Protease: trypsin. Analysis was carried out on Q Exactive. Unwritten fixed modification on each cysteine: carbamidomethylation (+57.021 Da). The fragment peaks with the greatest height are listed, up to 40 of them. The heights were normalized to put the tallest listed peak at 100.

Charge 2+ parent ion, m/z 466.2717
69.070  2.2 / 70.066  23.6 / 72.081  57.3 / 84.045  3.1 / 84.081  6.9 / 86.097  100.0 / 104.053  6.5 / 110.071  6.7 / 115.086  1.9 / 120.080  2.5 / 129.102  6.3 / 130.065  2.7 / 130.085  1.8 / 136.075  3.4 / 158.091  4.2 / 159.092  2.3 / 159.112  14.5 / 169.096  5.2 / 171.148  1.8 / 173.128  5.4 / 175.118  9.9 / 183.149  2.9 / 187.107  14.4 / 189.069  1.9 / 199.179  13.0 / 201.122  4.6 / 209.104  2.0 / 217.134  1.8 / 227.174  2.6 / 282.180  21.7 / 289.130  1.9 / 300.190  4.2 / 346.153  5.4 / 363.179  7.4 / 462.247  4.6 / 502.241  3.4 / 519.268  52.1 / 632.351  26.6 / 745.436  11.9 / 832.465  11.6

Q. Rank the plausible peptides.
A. VSLIGVGMR
Certainty: confident, 99%

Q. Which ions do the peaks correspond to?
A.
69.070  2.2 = ? / 70.066  23.6 = ? / 72.081  57.3 = imm V / 84.045  3.1 = ? / 84.081  6.9 = ? / 86.097  100.0 = imm L/I / 104.053  6.5 = imm M / 110.071  6.7 = ? / 115.086  1.9 = ? / 120.080  2.5 = ? / 129.102  6.3 = ? / 130.065  2.7 = ? / 130.085  1.8 = ? / 136.075  3.4 = ? / 158.091  4.2 = y1-17 / 159.092  2.3 = ? / 159.112  14.5 = a2 / 169.096  5.2 = b2-18 / 171.148  1.8 = ? / 173.128  5.4 = SL-28 internal / 175.118  9.9 = y1 / 183.149  2.9 = ? / 187.107  14.4 = b2 / 189.069  1.9 = GM internal / 199.179  13.0 = LI-28 internal / 201.122  4.6 = SL internal / 209.104  2.0 = ? / 217.134  1.8 = ? / 227.174  2.6 = LI internal / 282.180  21.7 = b3-18 / 289.130  1.9 = y2-17 / 300.190  4.2 = b3 / 346.153  5.4 = y3-17 / 363.179  7.4 = y3 / 462.247  4.6 = y4 / 502.241  3.4 = y5-17 / 519.268  52.1 = y5 / 632.351  26.6 = y6 / 745.436  11.9 = y7 / 832.465  11.6 = y8